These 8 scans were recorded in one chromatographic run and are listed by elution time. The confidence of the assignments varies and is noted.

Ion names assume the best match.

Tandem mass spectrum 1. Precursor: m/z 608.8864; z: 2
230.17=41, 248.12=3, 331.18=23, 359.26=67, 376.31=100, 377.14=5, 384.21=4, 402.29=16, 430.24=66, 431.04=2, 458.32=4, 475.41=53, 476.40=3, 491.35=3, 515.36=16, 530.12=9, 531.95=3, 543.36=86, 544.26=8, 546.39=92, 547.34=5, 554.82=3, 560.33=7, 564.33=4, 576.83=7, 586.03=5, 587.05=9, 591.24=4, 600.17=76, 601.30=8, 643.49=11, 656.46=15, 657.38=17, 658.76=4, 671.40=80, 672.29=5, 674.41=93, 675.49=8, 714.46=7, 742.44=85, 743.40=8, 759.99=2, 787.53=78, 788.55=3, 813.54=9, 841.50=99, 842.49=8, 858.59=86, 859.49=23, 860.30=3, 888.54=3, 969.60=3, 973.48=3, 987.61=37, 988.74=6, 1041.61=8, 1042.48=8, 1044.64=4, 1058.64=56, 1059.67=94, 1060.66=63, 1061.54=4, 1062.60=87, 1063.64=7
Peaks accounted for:
- 376.31: y1
- 475.41: y2
- 546.39: y3
- 674.41: y4
- 787.53: y5
- 858.59: y6
- 359.26: b1
- 430.24: b2
- 543.36: b3
- 671.40: b4
- 742.44: b5
- 841.50: b6
- 458.32: y2-NH3
- 656.46: y4-H2O
- 657.38: y4-NH3
- 331.18: a1
- 402.29: a2
- 515.36: a3
- 643.49: a4
- 714.46: a5
- 813.54: a6
- 600.17: precursor-H2O^2
- 377.14: y1 iso1
- 431.04: b2 iso1
- 476.40: y2 iso1
- 544.26: b3 iso1
- 547.34: y3 iso1
- 672.29: b4 iso1
- 675.49: y4 iso1
- 743.40: b5 iso1
- 788.55: y5 iso1
- 842.49: b6 iso1
- 859.49: y6 iso1
Assignment: (tmt)-EALQAVK(tmt), 50% or (tmt)-EAIQAVK(tmt), 50%

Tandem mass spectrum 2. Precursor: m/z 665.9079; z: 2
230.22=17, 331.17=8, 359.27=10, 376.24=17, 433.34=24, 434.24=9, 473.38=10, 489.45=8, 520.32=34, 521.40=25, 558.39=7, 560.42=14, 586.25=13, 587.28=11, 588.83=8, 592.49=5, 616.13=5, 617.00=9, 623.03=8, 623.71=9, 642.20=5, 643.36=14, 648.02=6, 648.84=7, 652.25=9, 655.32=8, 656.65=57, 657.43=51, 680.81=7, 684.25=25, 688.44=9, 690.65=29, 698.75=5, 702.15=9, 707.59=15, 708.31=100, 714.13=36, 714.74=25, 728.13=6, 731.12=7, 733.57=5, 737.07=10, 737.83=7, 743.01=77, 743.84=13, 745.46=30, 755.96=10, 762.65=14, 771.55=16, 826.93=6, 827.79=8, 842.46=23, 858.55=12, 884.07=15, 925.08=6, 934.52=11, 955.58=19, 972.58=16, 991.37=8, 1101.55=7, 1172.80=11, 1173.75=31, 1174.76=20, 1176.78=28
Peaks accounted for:
- 376.24: y1
- 489.45: y2
- 560.42: y3
- 688.44: y4
- 745.46: y5
- 858.55: y6
- 972.58: y7
- 473.38: b2
- 586.25: b3
- 643.36: b4
- 771.55: b5
- 842.46: b6
- 955.58: b7
- 331.17: a1
- 558.39: a3
- 359.27: b1 or y1-NH3
- 656.65: precursor-H2O^2
Assignment: (tmt)-ENLGQALK(tmt), 99%
Calculated mass: 1329.8022 Da
Precursor mass error: -0.7 ppm
Intensity explained: 26%

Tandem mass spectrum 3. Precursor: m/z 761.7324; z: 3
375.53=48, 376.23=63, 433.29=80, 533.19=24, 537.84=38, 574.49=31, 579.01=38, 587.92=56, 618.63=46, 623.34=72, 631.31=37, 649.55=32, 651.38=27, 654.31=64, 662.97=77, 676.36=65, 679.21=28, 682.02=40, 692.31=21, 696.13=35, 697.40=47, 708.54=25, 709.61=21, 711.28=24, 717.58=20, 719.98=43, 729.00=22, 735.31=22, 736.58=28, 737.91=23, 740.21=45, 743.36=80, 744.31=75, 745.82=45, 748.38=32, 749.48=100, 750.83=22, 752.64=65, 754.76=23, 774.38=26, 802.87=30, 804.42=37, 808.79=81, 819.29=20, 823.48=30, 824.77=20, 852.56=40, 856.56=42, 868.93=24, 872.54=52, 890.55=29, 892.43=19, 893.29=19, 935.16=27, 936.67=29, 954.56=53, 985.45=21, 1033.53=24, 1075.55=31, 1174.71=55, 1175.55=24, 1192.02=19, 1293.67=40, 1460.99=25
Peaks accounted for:
- 376.23: y1
- 433.29: y2
- 649.55: y4
- 736.58: y5
- 823.48: y6
- 692.31: y12^2
- 804.42: y14^2
- 676.36: b4
- 1075.55: b8
- 1174.71: b9
- 587.92: b9^2
- 623.34: b10^2
- 774.38: b13^2
- 954.56: b17^2
- 579.01: b9-H2O^2
- 1175.55: b9 iso1
Assignment: (tmt)-ADFLPQSSVASQSSSEGK(tmt), 99%
Calculated mass: 2282.1796 Da
Precursor mass error: -1.9 ppm
Intensity explained: 28%

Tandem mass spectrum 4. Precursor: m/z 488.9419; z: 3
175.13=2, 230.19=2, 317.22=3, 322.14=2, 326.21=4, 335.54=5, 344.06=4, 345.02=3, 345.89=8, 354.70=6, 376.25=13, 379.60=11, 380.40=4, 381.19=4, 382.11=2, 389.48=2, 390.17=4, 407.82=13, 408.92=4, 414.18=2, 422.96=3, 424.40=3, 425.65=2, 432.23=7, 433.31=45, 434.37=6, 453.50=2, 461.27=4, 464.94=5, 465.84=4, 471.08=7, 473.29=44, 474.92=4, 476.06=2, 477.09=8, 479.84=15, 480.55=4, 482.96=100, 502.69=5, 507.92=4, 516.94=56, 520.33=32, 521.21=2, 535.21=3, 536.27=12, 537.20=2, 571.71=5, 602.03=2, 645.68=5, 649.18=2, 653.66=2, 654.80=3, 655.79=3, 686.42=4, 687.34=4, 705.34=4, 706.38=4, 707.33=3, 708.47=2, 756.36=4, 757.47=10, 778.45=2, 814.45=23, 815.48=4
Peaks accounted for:
- 376.25: y1
- 433.31: y2
- 520.33: y3
- 354.70: y5^2
- 390.17: y6^2
- 686.42: b4
- 757.47: b5
- 379.60: b5^2
- 814.45: b6
- 407.82: b6^2
- 473.29: b7^2
- 516.94: b8^2
- 345.89: y5-H2O^2
- 536.27: b9-H2O^2
- 482.96: precursor-H2O^3
- 434.37: y2 iso1
- 521.21: y3 iso1
- 815.48: b6 iso1
Assignment: (tmt)-EDVLAGMSGK(tmt), 99%
Calculated mass: 1463.8060 Da
Precursor mass error: -1.4 ppm
Intensity explained: 70%

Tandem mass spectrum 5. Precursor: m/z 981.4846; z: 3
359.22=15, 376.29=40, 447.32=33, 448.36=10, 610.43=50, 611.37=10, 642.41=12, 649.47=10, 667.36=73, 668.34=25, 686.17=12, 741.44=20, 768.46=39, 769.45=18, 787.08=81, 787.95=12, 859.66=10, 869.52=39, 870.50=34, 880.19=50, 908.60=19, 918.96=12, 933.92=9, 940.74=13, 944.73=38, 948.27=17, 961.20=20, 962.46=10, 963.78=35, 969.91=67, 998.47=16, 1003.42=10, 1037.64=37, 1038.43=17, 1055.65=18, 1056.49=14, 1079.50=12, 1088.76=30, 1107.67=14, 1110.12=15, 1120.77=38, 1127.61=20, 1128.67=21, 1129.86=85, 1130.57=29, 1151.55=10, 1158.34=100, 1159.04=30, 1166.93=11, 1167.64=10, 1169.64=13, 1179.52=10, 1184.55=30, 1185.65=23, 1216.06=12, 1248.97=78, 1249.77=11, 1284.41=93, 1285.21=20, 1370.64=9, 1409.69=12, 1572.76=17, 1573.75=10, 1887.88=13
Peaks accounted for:
- 376.29: y1
- 447.32: y2
- 610.43: y3
- 667.36: y4
- 768.46: y5
- 869.52: y6
- 1055.65: y7
- 1370.64: y9
- 908.60: y13^2
- 1151.55: y17^2
- 359.22: b1
- 642.41: b3
- 741.44: b4
- 998.47: b6
- 1127.61: b7
- 1409.69: b10
- 1572.76: b11
- 787.08: b11^2
- 1887.88: b13
- 944.73: b13^2
- 1037.64: b14^2
- 1166.93: b17^2
- 1248.97: b18^2
- 1284.41: b19^2
- 649.47: y4-H2O
- 1129.86: b16-H2O^2
- 1158.34: b17-H2O^2
- 880.19: y12^2 or b12^2
- 1184.55: b8 or y8
- 448.36: y2 iso1
- 611.37: y3 iso1
- 668.34: y4 iso1
- 769.45: y5 iso1
- 1056.49: y7 iso1
- 1573.75: b11 iso1
Assignment: (tmt)-EPWVEQEGPQYWEWTTGYAK(tmt), 99%
Calculated mass: 2941.4329 Da
Precursor mass error: -0.3 ppm
Intensity explained: 67%

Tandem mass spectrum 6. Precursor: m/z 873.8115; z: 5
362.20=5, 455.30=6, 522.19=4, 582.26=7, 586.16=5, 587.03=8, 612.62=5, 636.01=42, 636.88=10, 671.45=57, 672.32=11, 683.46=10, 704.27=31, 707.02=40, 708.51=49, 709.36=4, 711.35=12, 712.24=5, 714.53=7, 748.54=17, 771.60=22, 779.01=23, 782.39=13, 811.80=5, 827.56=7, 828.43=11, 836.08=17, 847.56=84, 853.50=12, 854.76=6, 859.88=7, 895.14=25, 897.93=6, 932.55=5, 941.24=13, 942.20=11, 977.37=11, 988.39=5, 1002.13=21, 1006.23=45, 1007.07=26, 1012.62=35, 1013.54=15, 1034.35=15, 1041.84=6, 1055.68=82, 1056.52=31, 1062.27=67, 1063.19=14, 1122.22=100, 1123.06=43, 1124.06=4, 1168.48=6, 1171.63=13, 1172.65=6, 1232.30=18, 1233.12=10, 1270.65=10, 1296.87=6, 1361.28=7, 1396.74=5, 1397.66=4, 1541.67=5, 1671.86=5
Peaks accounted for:
- 362.20: y3
- 895.14: y16^2
- 1122.22: y20^2
- 683.46: b5
- 1270.65: b10
- 636.01: b10^2
- 671.45: b11^2
- 707.02: b12^2
- 1541.67: b13
- 771.60: b13^2
- 836.08: b14^2
- 1012.62: b18^2
- 1062.27: b19^2
- 1034.35: y9-NH3
- 1171.63: b9 or y21^2
Assignment: (tmt)-LGLGIDEDEVAAEEPNAAVPDEIPPLEGDEDASRMEEVD, 60%

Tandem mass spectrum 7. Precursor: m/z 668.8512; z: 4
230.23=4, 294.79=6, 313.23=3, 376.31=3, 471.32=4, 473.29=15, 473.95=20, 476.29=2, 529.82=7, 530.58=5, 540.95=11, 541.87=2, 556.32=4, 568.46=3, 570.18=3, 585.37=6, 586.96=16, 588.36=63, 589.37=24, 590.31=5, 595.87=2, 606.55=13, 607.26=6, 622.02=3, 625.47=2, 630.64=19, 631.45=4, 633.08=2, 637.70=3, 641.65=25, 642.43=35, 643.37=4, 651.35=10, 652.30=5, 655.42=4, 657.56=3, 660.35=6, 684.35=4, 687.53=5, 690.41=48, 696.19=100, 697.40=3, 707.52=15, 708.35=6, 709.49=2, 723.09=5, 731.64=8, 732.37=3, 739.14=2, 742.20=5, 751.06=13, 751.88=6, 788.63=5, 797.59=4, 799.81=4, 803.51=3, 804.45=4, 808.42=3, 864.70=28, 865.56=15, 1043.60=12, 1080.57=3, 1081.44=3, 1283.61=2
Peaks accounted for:
- 376.31: y1
- 588.36: y3
- 586.96: y6^2
- 630.64: y7^2
- 696.19: y8^2
- 731.64: y9^2
- 804.45: b4
- 1080.57: b6
- 540.95: b6^2
- 606.55: b7^2
- 641.65: b8^2
- 707.52: b9^2
- 751.06: b10^2
- 864.70: b12^2
- 473.29: y2-H2O or y4^2
- 589.37: y3 iso1
Assignment: (tmt)-WMEQFEMAMSNIK(tmt)PDK(tmt), 99%
Calculated mass: 2671.3781 Da
Precursor mass error: -0.9 ppm
Intensity explained: 54%

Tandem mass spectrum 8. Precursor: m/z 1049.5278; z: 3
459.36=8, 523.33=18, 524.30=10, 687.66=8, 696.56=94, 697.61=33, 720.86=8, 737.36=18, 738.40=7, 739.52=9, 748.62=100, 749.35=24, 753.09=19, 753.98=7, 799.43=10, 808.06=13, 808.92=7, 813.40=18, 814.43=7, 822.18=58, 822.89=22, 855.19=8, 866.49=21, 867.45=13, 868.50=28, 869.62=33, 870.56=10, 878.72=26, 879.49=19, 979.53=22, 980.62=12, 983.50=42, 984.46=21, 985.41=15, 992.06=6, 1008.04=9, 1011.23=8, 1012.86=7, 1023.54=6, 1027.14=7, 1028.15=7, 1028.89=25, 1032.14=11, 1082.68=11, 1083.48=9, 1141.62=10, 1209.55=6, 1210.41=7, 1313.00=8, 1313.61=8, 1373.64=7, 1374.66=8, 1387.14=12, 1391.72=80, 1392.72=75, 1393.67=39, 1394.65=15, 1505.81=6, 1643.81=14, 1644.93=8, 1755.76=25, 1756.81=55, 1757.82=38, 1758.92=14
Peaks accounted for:
- 523.33: y2
- 737.36: y4
- 866.49: y5
- 979.53: y6
- 1391.72: y10
- 696.56: y10^2
- 753.09: y11^2
- 855.19: y13^2
- 1082.68: y17^2
- 868.50: b5
- 983.50: b6
- 1209.55: b8
- 748.62: b11^2
- 822.18: b12^2
- 1755.76: b13
- 878.72: b13^2
- 1373.64: y10-H2O
- 1374.66: y10-NH3
- 739.52: b11-H2O^2
- 869.62: b13-H2O^2
- 738.40: y4 iso1
- 867.45: y5 iso1
- 980.62: y6 iso1
- 1392.72: y10 iso1
Assignment: (tmt)-VFQTYDPEDNGFIPDSLLEDVM(ox)K(tmt), 90%
Calculated mass: 3145.5571 Da
Precursor mass error: +1.4 ppm
Intensity explained: 57%

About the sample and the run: The specimen is from Homo sapiens. Sample conditions: fraction: 5. The protein sample was treated with trypsin for digestion. Fragmentation: CID; instrument: Orbitrap Fusion Lumos. The fragment scans are low resolution (about ±0.5 m/z).